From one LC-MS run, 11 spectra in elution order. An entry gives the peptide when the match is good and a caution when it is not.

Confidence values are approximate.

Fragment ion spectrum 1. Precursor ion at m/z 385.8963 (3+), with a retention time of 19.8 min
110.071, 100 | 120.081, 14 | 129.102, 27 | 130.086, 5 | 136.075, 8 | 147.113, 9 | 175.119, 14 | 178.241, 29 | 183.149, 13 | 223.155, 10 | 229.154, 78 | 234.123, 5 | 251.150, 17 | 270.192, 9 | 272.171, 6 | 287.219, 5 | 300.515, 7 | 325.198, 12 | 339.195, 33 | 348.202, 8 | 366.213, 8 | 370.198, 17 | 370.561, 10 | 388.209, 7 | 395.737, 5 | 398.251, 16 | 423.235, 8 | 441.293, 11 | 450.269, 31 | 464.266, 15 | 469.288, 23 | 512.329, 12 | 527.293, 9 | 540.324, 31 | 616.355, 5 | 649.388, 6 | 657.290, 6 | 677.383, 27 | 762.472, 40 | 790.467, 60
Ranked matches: {"RLQAAHLHPI": 0.99}
Modified residues: none; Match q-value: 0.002
Peak annotations:
110.071, 100 immonium H | 120.081, 14 unassigned | 129.102, 27 unassigned | 130.086, 5 unassigned | 136.075, 8 unassigned | 147.113, 9 unassigned | 175.119, 14 unassigned | 178.241, 29 unassigned | 183.149, 13 unassigned | 223.155, 10 int(HL-CO) | 229.154, 78 y(2) | 234.123, 5 unassigned | 251.150, 17 int(HL) | 270.192, 9 b(2) | 272.171, 6 unassigned | 287.219, 5 unassigned | 300.515, 7 unassigned | 325.198, 12 unassigned | 339.195, 33 b(6)^2 | 348.202, 8 y(3)-H2O | 366.213, 8 y(3) | 370.198, 17 unassigned | 370.561, 10 unassigned | 388.209, 7 int(HLH) | 395.737, 5 b(7)^2 | 398.251, 16 b(3) | 423.235, 8 unassigned | 441.293, 11 a(4) | 450.269, 31 unassigned | 464.266, 15 b(8)^2 | 469.288, 23 b(4) | 512.329, 12 a(5) | 527.293, 9 unassigned | 540.324, 31 b(5) | 616.355, 5 y(5) | 649.388, 6 a(6) | 657.290, 6 unassigned | 677.383, 27 b(6) | 762.472, 40 a(7) | 790.467, 60 b(7)

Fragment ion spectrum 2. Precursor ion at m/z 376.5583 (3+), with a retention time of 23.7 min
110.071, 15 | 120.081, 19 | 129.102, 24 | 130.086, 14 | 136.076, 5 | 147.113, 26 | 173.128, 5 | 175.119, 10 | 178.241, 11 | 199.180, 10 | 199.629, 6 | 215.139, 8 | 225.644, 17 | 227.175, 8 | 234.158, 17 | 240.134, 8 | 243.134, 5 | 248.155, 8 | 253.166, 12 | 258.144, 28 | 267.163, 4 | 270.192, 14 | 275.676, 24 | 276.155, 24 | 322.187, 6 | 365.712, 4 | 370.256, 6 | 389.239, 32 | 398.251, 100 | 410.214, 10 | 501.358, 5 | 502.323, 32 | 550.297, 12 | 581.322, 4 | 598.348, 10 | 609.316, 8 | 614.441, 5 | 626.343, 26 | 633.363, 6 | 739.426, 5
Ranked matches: {"LRQPMILEK": 0.99}
Modified residues: none; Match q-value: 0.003
Peak annotations:
110.071, 15 unassigned | 120.081, 19 unassigned | 129.102, 24 y(1)-H2O | 130.086, 14 y(1)-NH3 | 136.076, 5 unassigned | 147.113, 26 y(1) | 173.128, 5 unassigned | 175.119, 10 unassigned | 178.241, 11 unassigned | 199.180, 10 int(IL-CO) | 199.629, 6 b(3)^2 | 215.139, 8 int(LE-CO) | 225.644, 17 unassigned | 227.175, 8 int(IL) | 234.158, 17 unassigned | 240.134, 8 unassigned | 243.134, 5 int(LE) | 248.155, 8 b(4)^2 | 253.166, 12 b(2)-NH3 | 258.144, 28 y(2)-H2O | 267.163, 4 unassigned | 270.192, 14 b(2) | 275.676, 24 unassigned | 276.155, 24 y(2) | 322.187, 6 unassigned | 365.712, 4 y(6)^2 | 370.256, 6 a(3) | 389.239, 32 y(3) | 398.251, 100 b(3) | 410.214, 10 unassigned | 501.358, 5 unassigned | 502.323, 32 y(4) | 550.297, 12 unassigned | 581.322, 4 unassigned | 598.348, 10 a(5) | 609.316, 8 b(5)-NH3 | 614.441, 5 unassigned | 626.343, 26 b(5) | 633.363, 6 y(5) | 739.426, 5 b(6)

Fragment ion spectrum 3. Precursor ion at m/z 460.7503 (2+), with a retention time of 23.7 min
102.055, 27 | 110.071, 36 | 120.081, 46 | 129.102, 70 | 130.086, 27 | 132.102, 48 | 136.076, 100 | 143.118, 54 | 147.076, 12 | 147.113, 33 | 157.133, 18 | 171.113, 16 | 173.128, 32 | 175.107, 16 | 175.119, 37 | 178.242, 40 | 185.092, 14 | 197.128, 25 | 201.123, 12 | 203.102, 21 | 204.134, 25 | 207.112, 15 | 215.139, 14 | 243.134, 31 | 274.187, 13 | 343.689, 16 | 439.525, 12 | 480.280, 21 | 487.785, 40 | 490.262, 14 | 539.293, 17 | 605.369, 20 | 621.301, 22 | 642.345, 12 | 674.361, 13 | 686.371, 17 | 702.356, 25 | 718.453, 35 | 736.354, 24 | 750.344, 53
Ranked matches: {"SKELTTEI": 0.45}
Peak annotations:
102.055, 27 immonium E | 110.071, 36 unassigned | 120.081, 46 unassigned | 129.102, 70 unassigned | 130.086, 27 unassigned | 132.102, 48 y(1) | 136.076, 100 unassigned | 143.118, 54 unassigned | 147.076, 12 unassigned | 147.113, 33 unassigned | 157.133, 18 unassigned | 171.113, 16 unassigned | 173.128, 32 unassigned | 175.107, 16 unassigned | 175.119, 37 unassigned | 178.242, 40 unassigned | 185.092, 14 unassigned | 197.128, 25 unassigned | 201.123, 12 unassigned | 203.102, 21 unassigned | 204.134, 25 unassigned | 207.112, 15 unassigned | 215.139, 14 unassigned | 243.134, 31 y(2)-H2O | 274.187, 13 unassigned | 343.689, 16 unassigned | 439.525, 12 unassigned | 480.280, 21 unassigned | 487.785, 40 unassigned | 490.262, 14 unassigned | 539.293, 17 unassigned | 605.369, 20 unassigned | 621.301, 22 unassigned | 642.345, 12 b(6)-H2O | 674.361, 13 unassigned | 686.371, 17 unassigned | 702.356, 25 unassigned | 718.453, 35 unassigned | 736.354, 24 unassigned | 750.344, 53 unassigned

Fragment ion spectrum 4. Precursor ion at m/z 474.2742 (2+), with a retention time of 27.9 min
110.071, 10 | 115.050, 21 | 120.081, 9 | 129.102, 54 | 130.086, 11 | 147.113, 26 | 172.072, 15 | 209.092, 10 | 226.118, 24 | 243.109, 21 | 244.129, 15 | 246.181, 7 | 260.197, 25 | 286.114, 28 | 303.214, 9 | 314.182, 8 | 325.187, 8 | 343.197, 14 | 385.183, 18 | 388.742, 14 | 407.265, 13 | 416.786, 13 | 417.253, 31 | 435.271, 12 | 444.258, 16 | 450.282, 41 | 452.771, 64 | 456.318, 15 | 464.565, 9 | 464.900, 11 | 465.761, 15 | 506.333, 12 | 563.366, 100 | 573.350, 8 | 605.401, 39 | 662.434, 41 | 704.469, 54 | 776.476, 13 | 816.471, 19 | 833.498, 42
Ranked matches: {"(+43.01)-AGNVIFRK": 0.90}
Modified residues: carbamylation on the N-terminus; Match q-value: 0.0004
Peak annotations:
110.071, 10 unassigned | 115.050, 21 b(1) | 120.081, 9 immonium F | 129.102, 54 y(1)-H2O | 130.086, 11 y(1)-NH3 | 147.113, 26 y(1) | 172.072, 15 b(2) | 209.092, 10 unassigned | 226.118, 24 unassigned | 243.109, 21 unassigned | 244.129, 15 unassigned | 246.181, 7 unassigned | 260.197, 25 unassigned | 286.114, 28 b(3) | 303.214, 9 y(2) | 314.182, 8 unassigned | 325.187, 8 unassigned | 343.197, 14 unassigned | 385.183, 18 b(4) | 388.742, 14 y(6)^2 | 407.265, 13 unassigned | 416.786, 13 unassigned | 417.253, 31 y(7)^2 | 435.271, 12 unassigned | 444.258, 16 unassigned | 450.282, 41 y(3) | 452.771, 64 unassigned | 456.318, 15 unassigned | 464.565, 9 unassigned | 464.900, 11 unassigned | 465.761, 15 precursor-NH3^2 | 506.333, 12 unassigned | 563.366, 100 y(4) | 573.350, 8 unassigned | 605.401, 39 unassigned | 662.434, 41 y(5) | 704.469, 54 unassigned | 776.476, 13 y(6) | 816.471, 19 y(7)-NH3 | 833.498, 42 y(7)

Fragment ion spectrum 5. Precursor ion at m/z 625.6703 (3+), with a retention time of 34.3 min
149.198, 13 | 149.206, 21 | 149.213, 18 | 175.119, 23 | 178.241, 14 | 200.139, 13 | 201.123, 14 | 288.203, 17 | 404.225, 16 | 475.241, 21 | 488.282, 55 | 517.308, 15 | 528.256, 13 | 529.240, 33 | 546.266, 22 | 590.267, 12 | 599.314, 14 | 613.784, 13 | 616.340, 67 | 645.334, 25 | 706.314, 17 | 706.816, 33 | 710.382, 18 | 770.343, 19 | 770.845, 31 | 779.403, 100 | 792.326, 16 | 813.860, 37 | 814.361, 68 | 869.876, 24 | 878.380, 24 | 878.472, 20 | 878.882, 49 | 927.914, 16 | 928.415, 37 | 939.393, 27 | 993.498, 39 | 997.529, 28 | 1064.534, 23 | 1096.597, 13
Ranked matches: {"AKEPTK(+43.01)LADVYQAELR": 0.85}
Modified residues: carbamylation on K6; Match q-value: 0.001
Peak annotations:
149.198, 13 unassigned | 149.206, 21 unassigned | 149.213, 18 unassigned | 175.119, 23 y(1) | 178.241, 14 unassigned | 200.139, 13 b(2) | 201.123, 14 unassigned | 288.203, 17 y(2) | 404.225, 16 unassigned | 475.241, 21 unassigned | 488.282, 55 y(4) | 517.308, 15 unassigned | 528.256, 13 unassigned | 529.240, 33 unassigned | 546.266, 22 unassigned | 590.267, 12 unassigned | 599.314, 14 y(5)-NH3 | 613.784, 13 unassigned | 616.340, 67 y(5) | 645.334, 25 unassigned | 706.314, 17 unassigned | 706.816, 33 unassigned | 710.382, 18 unassigned | 770.343, 19 unassigned | 770.845, 31 unassigned | 779.403, 100 y(6) | 792.326, 16 unassigned | 813.860, 37 unassigned | 814.361, 68 unassigned | 869.876, 24 unassigned | 878.380, 24 unassigned | 878.472, 20 y(7) | 878.882, 49 unassigned | 927.914, 16 unassigned | 928.415, 37 unassigned | 939.393, 27 unassigned | 993.498, 39 y(8) | 997.529, 28 b(9) | 1064.534, 23 y(9) | 1096.597, 13 b(10)

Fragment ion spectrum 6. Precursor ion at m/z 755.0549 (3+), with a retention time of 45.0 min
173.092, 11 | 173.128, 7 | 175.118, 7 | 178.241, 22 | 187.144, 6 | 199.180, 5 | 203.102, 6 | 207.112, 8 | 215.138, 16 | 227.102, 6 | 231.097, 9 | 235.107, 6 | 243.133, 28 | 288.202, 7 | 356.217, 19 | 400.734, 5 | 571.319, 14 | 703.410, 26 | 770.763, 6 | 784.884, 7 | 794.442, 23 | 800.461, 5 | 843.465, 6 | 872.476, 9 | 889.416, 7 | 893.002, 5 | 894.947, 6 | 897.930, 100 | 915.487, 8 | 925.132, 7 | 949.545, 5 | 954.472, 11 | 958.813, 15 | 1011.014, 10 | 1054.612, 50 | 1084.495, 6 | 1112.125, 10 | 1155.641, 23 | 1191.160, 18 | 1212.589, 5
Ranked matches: {"LELIPELNEKEEAYNSLMK": 0.90}
Modified residues: none; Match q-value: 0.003
Peak annotations:
173.092, 11 unassigned | 173.128, 7 unassigned | 175.118, 7 unassigned | 178.241, 22 unassigned | 187.144, 6 unassigned | 199.180, 5 unassigned | 203.102, 6 unassigned | 207.112, 8 unassigned | 215.138, 16 a(2) | 227.102, 6 unassigned | 231.097, 9 unassigned | 235.107, 6 unassigned | 243.133, 28 b(2) | 288.202, 7 unassigned | 356.217, 19 b(3) | 400.734, 5 unassigned | 571.319, 14 unassigned | 703.410, 26 unassigned | 770.763, 6 unassigned | 784.884, 7 y(13)^2 | 794.442, 23 unassigned | 800.461, 5 unassigned | 843.465, 6 unassigned | 872.476, 9 unassigned | 889.416, 7 y(15)-NH3^2 | 893.002, 5 unassigned | 894.947, 6 unassigned | 897.930, 100 y(15)^2 | 915.487, 8 unassigned | 925.132, 7 unassigned | 949.545, 5 unassigned | 954.472, 11 y(16)^2 | 958.813, 15 unassigned | 1011.014, 10 y(17)^2 | 1054.612, 50 unassigned | 1084.495, 6 y(9) | 1112.125, 10 unassigned | 1155.641, 23 unassigned | 1191.160, 18 unassigned | 1212.589, 5 y(10)

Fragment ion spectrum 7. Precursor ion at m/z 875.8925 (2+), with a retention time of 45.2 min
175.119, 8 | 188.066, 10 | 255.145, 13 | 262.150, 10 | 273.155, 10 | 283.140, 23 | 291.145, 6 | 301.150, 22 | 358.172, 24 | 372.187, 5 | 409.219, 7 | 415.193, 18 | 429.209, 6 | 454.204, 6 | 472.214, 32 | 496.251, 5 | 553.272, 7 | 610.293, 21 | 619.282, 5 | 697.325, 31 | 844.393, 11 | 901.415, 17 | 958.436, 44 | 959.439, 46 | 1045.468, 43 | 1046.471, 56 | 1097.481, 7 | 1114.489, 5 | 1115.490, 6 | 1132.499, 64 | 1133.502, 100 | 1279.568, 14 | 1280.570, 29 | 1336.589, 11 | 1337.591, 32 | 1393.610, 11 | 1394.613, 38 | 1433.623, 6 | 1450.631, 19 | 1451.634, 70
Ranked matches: {"(+43.01)-GSLGGGFSSGGFSGGSFSR": 0.90}
Modified residues: carbamylation on the N-terminus; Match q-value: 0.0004
Peak annotations:
175.119, 8 y(1) | 188.066, 10 b(2) | 255.145, 13 unassigned | 262.150, 10 y(2) | 273.155, 10 a(3) | 283.140, 23 b(3)-H2O | 291.145, 6 unassigned | 301.150, 22 b(3) | 358.172, 24 b(4) | 372.187, 5 unassigned | 409.219, 7 y(3) | 415.193, 18 b(5) | 429.209, 6 unassigned | 454.204, 6 b(6)-H2O | 472.214, 32 b(6) | 496.251, 5 y(4) | 553.272, 7 y(5) | 610.293, 21 y(6) | 619.282, 5 b(7) | 697.325, 31 y(7) | 844.393, 11 y(8) | 901.415, 17 y(9) | 958.436, 44 y(10) | 959.439, 46 y(10) iso1 | 1045.468, 43 y(11) | 1046.471, 56 y(11) iso1 | 1097.481, 7 unassigned | 1114.489, 5 y(12)-H2O | 1115.490, 6 unassigned | 1132.499, 64 y(12) | 1133.502, 100 unassigned | 1279.568, 14 y(13) | 1280.570, 29 unassigned | 1336.589, 11 y(14) | 1337.591, 32 unassigned | 1393.610, 11 y(15) | 1394.613, 38 unassigned | 1433.623, 6 unassigned | 1450.631, 19 y(16) | 1451.634, 70 unassigned

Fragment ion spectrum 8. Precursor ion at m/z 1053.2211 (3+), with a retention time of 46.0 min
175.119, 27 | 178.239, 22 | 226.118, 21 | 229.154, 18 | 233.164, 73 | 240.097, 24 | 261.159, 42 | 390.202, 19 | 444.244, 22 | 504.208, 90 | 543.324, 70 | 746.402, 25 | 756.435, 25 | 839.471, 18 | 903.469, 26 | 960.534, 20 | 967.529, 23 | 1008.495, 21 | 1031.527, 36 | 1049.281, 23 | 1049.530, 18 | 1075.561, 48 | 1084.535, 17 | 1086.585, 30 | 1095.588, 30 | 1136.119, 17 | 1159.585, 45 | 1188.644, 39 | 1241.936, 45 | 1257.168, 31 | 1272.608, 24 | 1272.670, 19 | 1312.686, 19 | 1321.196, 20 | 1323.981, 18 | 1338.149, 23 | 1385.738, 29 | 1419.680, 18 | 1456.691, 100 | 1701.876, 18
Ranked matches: {"FLEQQNQVLQTKWELLQQM(+15.99)NVGTRPI": 0.90}
Modified residues: oxidation on M19; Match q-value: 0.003
Peak annotations:
175.119, 27 unassigned | 178.239, 22 unassigned | 226.118, 21 unassigned | 229.154, 18 y(2) | 233.164, 73 a(2) | 240.097, 24 unassigned | 261.159, 42 b(2) | 390.202, 19 b(3) | 444.244, 22 unassigned | 504.208, 90 unassigned | 543.324, 70 y(5) | 746.402, 25 unassigned | 756.435, 25 y(7) | 839.471, 18 y(8)-CH4SO | 903.469, 26 y(8) | 960.534, 20 unassigned | 967.529, 23 y(9)-CH4SO | 1008.495, 21 unassigned | 1031.527, 36 y(9) | 1049.281, 23 unassigned | 1049.530, 18 unassigned | 1075.561, 48 unassigned | 1084.535, 17 unassigned | 1086.585, 30 unassigned | 1095.588, 30 y(10)-CH4SO | 1136.119, 17 unassigned | 1159.585, 45 y(10) | 1188.644, 39 unassigned | 1241.936, 45 unassigned | 1257.168, 31 unassigned | 1272.608, 24 unassigned | 1272.670, 19 y(11) | 1312.686, 19 unassigned | 1321.196, 20 unassigned | 1323.981, 18 unassigned | 1338.149, 23 unassigned | 1385.738, 29 unassigned | 1419.680, 18 unassigned | 1456.691, 100 unassigned | 1701.876, 18 unassigned

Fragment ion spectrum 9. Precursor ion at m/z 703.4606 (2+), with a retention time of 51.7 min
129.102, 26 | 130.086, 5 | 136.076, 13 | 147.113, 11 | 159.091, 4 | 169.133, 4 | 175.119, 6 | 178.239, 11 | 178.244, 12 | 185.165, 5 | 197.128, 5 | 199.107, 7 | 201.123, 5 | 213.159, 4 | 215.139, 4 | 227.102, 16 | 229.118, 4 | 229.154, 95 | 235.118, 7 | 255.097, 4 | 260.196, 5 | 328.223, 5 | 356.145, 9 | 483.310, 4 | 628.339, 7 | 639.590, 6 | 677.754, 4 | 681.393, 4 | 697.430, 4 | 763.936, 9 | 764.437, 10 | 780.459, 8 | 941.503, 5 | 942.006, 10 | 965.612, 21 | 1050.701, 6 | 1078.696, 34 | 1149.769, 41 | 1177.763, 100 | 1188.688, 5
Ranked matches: {"VLSSIRVPIIVPI": 0.50}
Peak annotations:
129.102, 26 unassigned | 130.086, 5 unassigned | 136.076, 13 unassigned | 147.113, 11 unassigned | 159.091, 4 unassigned | 169.133, 4 int(VP-CO) | 175.119, 6 unassigned | 178.239, 11 unassigned | 178.244, 12 unassigned | 185.165, 5 a(2) | 197.128, 5 int(VP) | 199.107, 7 unassigned | 201.123, 5 int(LS) | 213.159, 4 b(2) | 215.139, 4 unassigned | 227.102, 16 unassigned | 229.118, 4 unassigned | 229.154, 95 y(2) | 235.118, 7 unassigned | 255.097, 4 unassigned | 260.196, 5 unassigned | 328.223, 5 y(3) | 356.145, 9 unassigned | 483.310, 4 b(9)^2 | 628.339, 7 unassigned | 639.590, 6 unassigned | 677.754, 4 unassigned | 681.393, 4 unassigned | 697.430, 4 unassigned | 763.936, 9 unassigned | 764.437, 10 unassigned | 780.459, 8 unassigned | 941.503, 5 unassigned | 942.006, 10 unassigned | 965.612, 21 b(9) | 1050.701, 6 a(10) | 1078.696, 34 b(10) | 1149.769, 41 a(11) | 1177.763, 100 b(11) | 1188.688, 5 unassigned

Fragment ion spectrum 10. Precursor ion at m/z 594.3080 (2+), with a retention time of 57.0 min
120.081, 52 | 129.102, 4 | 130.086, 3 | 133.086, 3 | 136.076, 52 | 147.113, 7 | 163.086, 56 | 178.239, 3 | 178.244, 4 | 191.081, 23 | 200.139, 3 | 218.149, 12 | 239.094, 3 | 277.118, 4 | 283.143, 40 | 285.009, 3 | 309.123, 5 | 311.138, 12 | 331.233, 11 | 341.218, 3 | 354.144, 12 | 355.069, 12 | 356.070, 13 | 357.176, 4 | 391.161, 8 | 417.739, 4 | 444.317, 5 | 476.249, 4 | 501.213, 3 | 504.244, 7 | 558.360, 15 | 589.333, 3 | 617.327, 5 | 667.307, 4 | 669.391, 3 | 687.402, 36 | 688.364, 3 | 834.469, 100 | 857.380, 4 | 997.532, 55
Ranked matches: {"(+43.01)-FYFENLLAK": 0.85}
Modified residues: carbamylation on the N-terminus; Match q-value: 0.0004
Peak annotations:
120.081, 52 immonium F | 129.102, 4 y(1)-H2O | 130.086, 3 y(1)-NH3 | 133.086, 3 unassigned | 136.076, 52 immonium Y | 147.113, 7 y(1) | 163.086, 56 a(1) | 178.239, 3 unassigned | 178.244, 4 unassigned | 191.081, 23 b(1) | 200.139, 3 y(2)-H2O | 218.149, 12 y(2) | 239.094, 3 unassigned | 277.118, 4 int(FE) | 283.143, 40 int(YF-CO) | 285.009, 3 unassigned | 309.123, 5 unassigned | 311.138, 12 int(YF) | 331.233, 11 y(3) | 341.218, 3 int(NLL) | 354.144, 12 b(2) | 355.069, 12 unassigned | 356.070, 13 unassigned | 357.176, 4 int(ENL) | 391.161, 8 int(FEN) | 417.739, 4 y(7)^2 | 444.317, 5 y(4) | 476.249, 4 unassigned | 501.213, 3 b(3) | 504.244, 7 int(FENL) | 558.360, 15 y(5) | 589.333, 3 unassigned | 617.327, 5 unassigned | 667.307, 4 unassigned | 669.391, 3 y(6)-H2O | 687.402, 36 y(6) | 688.364, 3 unassigned | 834.469, 100 y(7) | 857.380, 4 b(6) | 997.532, 55 y(8)

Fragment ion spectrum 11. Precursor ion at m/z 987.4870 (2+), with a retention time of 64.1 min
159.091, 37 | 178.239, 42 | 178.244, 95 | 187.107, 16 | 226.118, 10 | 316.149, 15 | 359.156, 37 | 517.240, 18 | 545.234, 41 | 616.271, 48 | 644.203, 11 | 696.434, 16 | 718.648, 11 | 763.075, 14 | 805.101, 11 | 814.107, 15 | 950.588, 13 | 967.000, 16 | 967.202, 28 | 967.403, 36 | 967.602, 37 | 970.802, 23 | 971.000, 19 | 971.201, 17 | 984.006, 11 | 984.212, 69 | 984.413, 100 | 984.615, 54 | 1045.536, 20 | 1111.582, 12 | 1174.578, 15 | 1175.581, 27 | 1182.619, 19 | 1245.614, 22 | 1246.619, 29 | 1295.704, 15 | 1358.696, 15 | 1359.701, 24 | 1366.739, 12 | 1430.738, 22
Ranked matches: {"(+43.01)-TVDWALAEYM(+15.99)AFGSLLK": 0.40}
Peak annotations:
159.091, 37 immonium W | 178.239, 42 unassigned | 178.244, 95 unassigned | 187.107, 16 unassigned | 226.118, 10 b(2)-H2O | 316.149, 15 unassigned | 359.156, 37 b(3) | 517.240, 18 a(4) | 545.234, 41 b(4) | 616.271, 48 b(5) | 644.203, 11 unassigned | 696.434, 16 unassigned | 718.648, 11 unassigned | 763.075, 14 unassigned | 805.101, 11 unassigned | 814.107, 15 unassigned | 950.588, 13 unassigned | 967.000, 16 unassigned | 967.202, 28 unassigned | 967.403, 36 unassigned | 967.602, 37 unassigned | 970.802, 23 unassigned | 971.000, 19 unassigned | 971.201, 17 unassigned | 984.006, 11 unassigned | 984.212, 69 unassigned | 984.413, 100 unassigned | 984.615, 54 unassigned | 1045.536, 20 y(9) | 1111.582, 12 unassigned | 1174.578, 15 y(10) | 1175.581, 27 unassigned | 1182.619, 19 unassigned | 1245.614, 22 y(11) | 1246.619, 29 y(11) iso1 | 1295.704, 15 unassigned | 1358.696, 15 y(12) | 1359.701, 24 y(12) iso1 | 1366.739, 12 unassigned | 1430.738, 22 unassigned

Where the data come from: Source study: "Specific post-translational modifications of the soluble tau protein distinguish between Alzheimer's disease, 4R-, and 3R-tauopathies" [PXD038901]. Organism of origin: Homo sapiens. Sarkosyl fractionation of cortex; soluble tau immunoprecipitated (HJ8.7), insoluble pellet urea-solubilised; trypsin digestion; nanoLC C18, Orbitrap Fusion Lumos, DDA HCD for PTMs and SureQuant PRM with AQUA peptides for isoforms. Recorded for this sample: material: post mortem brain cortex. Enzyme used for proteolysis: trypsin. Data were collected with HCD fragmentation on Orbitrap Fusion Lumos.